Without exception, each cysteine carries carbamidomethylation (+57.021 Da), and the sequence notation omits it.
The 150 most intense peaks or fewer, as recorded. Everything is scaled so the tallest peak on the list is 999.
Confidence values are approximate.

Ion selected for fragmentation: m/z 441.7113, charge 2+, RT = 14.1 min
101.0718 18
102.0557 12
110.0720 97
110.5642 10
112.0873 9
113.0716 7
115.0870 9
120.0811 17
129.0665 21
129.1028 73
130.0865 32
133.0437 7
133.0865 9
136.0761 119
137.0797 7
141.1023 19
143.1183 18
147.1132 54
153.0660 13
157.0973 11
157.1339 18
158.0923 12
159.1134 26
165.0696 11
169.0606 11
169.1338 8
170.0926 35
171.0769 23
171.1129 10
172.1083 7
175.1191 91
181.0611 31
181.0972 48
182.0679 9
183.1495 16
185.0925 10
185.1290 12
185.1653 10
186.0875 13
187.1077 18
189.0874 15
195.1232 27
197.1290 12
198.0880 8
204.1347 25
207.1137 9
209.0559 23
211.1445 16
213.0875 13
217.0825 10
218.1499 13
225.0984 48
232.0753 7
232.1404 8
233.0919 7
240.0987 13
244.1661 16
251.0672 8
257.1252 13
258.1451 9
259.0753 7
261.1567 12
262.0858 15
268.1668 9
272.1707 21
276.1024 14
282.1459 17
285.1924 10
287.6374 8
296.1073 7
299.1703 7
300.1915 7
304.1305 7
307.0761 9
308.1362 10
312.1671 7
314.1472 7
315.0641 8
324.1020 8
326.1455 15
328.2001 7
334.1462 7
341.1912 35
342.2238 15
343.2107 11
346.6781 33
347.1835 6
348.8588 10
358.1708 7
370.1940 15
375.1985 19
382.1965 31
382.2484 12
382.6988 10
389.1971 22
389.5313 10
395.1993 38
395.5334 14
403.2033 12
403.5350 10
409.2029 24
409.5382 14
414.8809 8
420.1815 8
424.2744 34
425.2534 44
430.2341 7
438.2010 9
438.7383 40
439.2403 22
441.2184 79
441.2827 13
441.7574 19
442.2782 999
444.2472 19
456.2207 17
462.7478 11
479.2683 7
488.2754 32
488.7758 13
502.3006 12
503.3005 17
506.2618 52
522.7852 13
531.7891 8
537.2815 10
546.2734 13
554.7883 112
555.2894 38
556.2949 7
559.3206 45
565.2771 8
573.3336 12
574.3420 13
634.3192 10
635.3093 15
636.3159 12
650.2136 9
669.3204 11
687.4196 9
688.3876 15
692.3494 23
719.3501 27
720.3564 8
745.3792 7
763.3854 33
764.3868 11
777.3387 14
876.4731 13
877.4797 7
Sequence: YCALNNK - 90%
PTMs: only the fixed ones
Monoisotopic mass: 881.4065 Da
Precursor mass error: +1.7 ppm
Backbone bonds with an ion: 5 of 6
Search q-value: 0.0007
From protein: GTPase IMAP family member 4 (GIMAP4, Q9NUV9)
Protein's organism: Homo sapiens
Precursor neutral mass: 881.408 Da
Residues whose order the peaks leave open: A3-L4
Interpreted peaks: 129.1028 y1-H2O | 130.0865 y1-NH3 | 133.0437 immonium C(cam) | 136.0761 immonium Y | 137.0797 immonium Y iso1 | 147.1132 y1 | 261.1567 y2 | 296.1073 a2 | 324.1020 b2 | 358.1708 y3-NH3 | 375.1985 y3 | 559.3206 y5 | 719.3501 y6 | 720.3564 y6 iso1

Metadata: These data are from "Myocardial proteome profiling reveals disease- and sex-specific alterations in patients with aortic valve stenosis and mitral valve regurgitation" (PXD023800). The sample is from Homo sapiens. The sample: run type: pooled QC; method: Q Exactive HF-X, label-free data-dependent acquisition, unfractionated. The digest was prepared with trypsin. Fragmentation type: HCD.